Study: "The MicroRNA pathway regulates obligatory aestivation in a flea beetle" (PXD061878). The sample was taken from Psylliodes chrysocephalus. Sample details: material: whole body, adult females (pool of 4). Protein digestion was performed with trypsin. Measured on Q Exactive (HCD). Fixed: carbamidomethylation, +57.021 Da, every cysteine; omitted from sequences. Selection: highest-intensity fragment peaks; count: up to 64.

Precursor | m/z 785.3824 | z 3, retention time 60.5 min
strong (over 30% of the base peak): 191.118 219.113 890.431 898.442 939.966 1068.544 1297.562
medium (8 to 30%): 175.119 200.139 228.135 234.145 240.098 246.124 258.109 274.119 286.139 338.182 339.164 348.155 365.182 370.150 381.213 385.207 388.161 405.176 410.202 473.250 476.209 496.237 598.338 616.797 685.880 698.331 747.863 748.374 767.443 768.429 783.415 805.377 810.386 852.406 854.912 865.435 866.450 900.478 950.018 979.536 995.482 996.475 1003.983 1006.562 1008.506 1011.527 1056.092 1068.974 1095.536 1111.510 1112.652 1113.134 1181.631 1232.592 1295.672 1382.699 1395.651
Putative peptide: AFEQVAVDVYHSGVENIDFSK
Certainty: very strong
Chemical formula: C106H156N26O35
Share of listed intensity explained: 40%
Bonds covered: 15 of 20
From protein: Serpin domain-containing protein (PSYICH_LOCUS8965, A0A9P0GFL0)
Position in protein: 126-146
Organism: Psylliodes chrysocephalus
Fragment ions:
234.145  y2
381.213  y3
496.237  y4
852.406  y7
1008.506  y9
1095.536  y10
1232.592  y11
616.797  y11++
1395.651  y12
698.331  y12++
747.863  y13++
805.377  y14++
854.912  y15++
890.431  y16++
939.966  y17++
1003.983  y18++
219.113  b2
348.155  b3
476.209  b4
995.482  y18-NH3++
191.118  a2
286.139  int. AVD
385.207  int. VAVD
405.176  int. FEQ
Likely interfering peptide: WSNIGLDGQFIYR (2+), giving y1 175.119, b2 274.119, y2 338.182, b3 388.161, y4 598.338, y6 783.415, y7 898.442, y8 1011.527, y9 1068.544, y10 1181.631, y11 1295.672, y12 1382.699